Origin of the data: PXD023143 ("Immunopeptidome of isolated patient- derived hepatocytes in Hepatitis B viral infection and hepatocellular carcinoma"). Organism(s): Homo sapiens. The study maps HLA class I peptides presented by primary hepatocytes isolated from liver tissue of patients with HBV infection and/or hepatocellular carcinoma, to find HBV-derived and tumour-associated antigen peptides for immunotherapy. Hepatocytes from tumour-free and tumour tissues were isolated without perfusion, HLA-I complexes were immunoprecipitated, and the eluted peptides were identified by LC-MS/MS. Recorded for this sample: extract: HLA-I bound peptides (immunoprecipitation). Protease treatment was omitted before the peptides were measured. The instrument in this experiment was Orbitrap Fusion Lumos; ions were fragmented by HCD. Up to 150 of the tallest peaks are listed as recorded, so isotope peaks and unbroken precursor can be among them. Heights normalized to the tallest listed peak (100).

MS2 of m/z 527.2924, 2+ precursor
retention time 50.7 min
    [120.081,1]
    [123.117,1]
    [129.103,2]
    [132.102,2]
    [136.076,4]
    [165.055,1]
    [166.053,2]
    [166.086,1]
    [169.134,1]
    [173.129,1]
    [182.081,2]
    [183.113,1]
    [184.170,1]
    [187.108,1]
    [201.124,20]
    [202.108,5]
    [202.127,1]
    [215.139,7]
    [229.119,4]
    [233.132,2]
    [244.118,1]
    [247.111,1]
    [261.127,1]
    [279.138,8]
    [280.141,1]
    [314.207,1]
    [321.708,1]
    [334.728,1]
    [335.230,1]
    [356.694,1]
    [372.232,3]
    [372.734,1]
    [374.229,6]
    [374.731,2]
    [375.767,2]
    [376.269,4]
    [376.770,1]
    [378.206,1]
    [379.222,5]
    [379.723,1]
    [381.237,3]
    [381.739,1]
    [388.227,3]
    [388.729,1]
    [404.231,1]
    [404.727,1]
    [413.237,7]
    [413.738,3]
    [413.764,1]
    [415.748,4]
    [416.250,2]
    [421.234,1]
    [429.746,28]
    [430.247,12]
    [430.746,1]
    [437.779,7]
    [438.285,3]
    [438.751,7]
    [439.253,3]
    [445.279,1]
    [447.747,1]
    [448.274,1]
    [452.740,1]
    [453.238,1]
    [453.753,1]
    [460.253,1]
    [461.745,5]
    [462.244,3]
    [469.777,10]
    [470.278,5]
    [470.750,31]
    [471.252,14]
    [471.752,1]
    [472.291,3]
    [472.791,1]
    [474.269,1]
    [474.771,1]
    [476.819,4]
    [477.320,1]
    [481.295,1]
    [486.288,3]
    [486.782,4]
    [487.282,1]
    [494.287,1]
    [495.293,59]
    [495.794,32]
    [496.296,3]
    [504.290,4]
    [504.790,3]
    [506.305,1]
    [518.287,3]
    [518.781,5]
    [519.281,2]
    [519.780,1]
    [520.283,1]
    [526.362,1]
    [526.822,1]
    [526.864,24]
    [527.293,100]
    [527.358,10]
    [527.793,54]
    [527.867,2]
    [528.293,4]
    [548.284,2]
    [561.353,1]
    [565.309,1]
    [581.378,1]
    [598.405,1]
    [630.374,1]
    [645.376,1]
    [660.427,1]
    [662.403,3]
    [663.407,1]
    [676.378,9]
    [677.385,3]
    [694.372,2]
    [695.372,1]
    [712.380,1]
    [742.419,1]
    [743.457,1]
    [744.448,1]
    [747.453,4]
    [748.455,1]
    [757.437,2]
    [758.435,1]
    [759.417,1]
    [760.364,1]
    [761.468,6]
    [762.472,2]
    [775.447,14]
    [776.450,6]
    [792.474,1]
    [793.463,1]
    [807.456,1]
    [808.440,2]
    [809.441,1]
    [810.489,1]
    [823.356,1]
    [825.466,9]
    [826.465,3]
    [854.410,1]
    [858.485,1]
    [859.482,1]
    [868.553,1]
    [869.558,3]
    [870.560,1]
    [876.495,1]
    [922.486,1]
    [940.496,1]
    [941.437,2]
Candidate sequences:
* DLYRKVM[Oxidation]L	99%
Formula: C47H80N12O13S | Theoretical neutral mass: 1052.5689 Da | Explained intensity: 65% | Backbone bonds with an ion: 7 of 7 | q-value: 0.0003
Peak assignments:
  132.102 y1
  279.138 y2
  378.206 y3
  506.305 y4
  662.403 y5
  825.466 y6
  413.237 y6²⁺
  469.777 y7²⁺
  229.119 b2
  548.284 b4
  676.378 b5
  775.447 b6
  388.227 b6²⁺
  922.486 b7
  461.745 b7²⁺
  215.139 y2-CH4SO
  261.127 y2-H2O
  314.207 y3-CH4SO
  598.405 y5-CH4SO
  645.376 y5-NH3
  761.468 y6-CH4SO
  808.440 y6-NH3
  381.237 y6-CH4SO²⁺
  404.727 y6-NH3²⁺
  437.779 y7-CH4SO²⁺
  757.437 b6-H2O
  379.222 b6-H2O²⁺
  858.485 b7-CH4SO
  452.740 b7-H2O²⁺
  201.124 a2
  747.453 a6
  495.293 prec-CH4SO²⁺
  518.287 prec-H2O²⁺
  518.781 prec-NH3²⁺
  527.293 prec²⁺
  561.353 internal LYRK
  136.076 Y immonium
  202.127 a2 iso1
  280.141 y2 iso1
  379.723 b6-H2O²⁺ iso1
  381.739 y6-CH4SO²⁺ iso1
  388.729 b6²⁺ iso1
  413.738 y6²⁺ iso1
  438.285 y7-CH4SO²⁺ iso1
  453.238 b7-H2O²⁺ iso1
  462.244 b7²⁺ iso1
  470.278 y7²⁺ iso1
  495.794 prec-CH4SO²⁺ iso1
  496.296 prec-CH4SO²⁺ iso2
  519.281 prec-NH3²⁺ iso1
  519.780 prec-NH3²⁺ iso2
  520.283 prec-NH3²⁺ iso3
  527.793 prec²⁺ iso1
  528.293 prec²⁺ iso2
  663.407 y5 iso1
  677.385 b5 iso1
  748.455 a6 iso1
  758.435 b6-H2O iso1
  762.472 y6-CH4SO iso1
  776.450 b6 iso1
  809.441 y6-NH3 iso1
  826.465 y6 iso1
  859.482 b7-CH4SO iso1